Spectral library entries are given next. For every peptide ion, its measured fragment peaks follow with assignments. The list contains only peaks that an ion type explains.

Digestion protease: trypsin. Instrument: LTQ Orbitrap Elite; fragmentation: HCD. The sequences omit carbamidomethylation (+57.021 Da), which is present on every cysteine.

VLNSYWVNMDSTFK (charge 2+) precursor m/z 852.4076
120.080 100 imm. F
136.076 46 imm. Y
147.113 48 y1
185.165 52 a2
213.159 48 b2
482.258 51 y4
597.292 51 y5
842.373 57 y7
941.424 63 y8
959.466 44 b8-NH3
1127.516 79 y9
1290.590 50 y10
1491.656 49 y12
Confidence: very strong